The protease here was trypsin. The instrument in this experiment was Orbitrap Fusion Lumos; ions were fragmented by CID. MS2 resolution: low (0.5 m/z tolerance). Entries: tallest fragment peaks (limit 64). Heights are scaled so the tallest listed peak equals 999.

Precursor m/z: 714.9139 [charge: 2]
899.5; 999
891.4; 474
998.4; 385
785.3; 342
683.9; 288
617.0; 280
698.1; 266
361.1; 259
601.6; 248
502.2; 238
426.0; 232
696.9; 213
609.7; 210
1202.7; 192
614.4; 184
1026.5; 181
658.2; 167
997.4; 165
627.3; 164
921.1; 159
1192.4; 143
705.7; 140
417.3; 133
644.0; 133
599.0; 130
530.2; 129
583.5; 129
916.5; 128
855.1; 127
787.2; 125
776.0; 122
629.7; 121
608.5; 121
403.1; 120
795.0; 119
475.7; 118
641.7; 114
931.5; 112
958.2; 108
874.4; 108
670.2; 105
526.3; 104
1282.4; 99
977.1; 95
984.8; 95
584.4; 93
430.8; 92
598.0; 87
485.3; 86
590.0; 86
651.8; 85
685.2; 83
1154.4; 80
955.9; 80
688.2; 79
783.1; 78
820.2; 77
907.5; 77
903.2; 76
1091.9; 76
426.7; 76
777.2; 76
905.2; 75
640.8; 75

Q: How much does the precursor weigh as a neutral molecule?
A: The m/z less the proton mass (1.00728), all multiplied by 2, is 1427.813 Da.

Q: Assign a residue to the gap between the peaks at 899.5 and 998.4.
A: The difference is 98.9, which corresponds to valine (V), residue mass 99.1.

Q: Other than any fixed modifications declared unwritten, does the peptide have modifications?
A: The answer is no.

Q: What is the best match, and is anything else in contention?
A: ILGFVNAPTLQQK, very high

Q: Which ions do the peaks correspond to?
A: 403.1: y3, 617.0: y5, 785.3: y7, 899.5: y8, 998.4: y9, 1202.7: y11, 658.2: y12^2, 530.2: b5, 1026.5: b10, 1154.4: b11, 1282.4: b12, 627.3: b6-NH3, 502.2: a5, 705.7: parent-H2O^2

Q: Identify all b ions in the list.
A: b5, b10, b11 and b12.

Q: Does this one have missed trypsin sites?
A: No site was missed.